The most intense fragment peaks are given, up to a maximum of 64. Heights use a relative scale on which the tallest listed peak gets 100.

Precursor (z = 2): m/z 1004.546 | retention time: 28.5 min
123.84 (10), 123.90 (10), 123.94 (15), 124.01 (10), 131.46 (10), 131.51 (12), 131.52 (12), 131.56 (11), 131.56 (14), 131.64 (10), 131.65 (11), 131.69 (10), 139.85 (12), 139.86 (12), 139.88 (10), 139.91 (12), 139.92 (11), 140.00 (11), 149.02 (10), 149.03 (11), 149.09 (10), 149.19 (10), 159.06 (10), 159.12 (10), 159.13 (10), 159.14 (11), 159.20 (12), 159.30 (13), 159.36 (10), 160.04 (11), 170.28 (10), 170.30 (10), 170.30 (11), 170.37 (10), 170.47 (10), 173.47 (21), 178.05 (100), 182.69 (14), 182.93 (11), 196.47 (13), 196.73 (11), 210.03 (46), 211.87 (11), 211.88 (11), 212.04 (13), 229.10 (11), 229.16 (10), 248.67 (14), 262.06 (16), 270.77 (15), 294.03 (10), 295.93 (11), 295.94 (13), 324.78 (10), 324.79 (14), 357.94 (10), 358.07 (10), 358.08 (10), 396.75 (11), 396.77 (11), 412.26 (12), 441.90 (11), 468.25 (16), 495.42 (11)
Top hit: IINALQNDERFILYGTK
Estimated probability: 0.60
Competing matches: none
Precursor neutral mass: 2007.077 Da
Explained peaks: 468.25 y4 | 412.26 b4

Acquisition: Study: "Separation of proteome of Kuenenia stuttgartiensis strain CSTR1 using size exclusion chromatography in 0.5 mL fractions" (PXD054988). Biological source: Candidatus Kuenenia stuttgartensis. The sample: run type: fraction series; strain: CSTR1; material: cell extract; extract: size exclusion fraction F17 (0.5 mL); fraction: F17. Proteolytic enzyme: trypsin. Note that the data were acquired on Orbitrap Fusion with HCD fragmentation.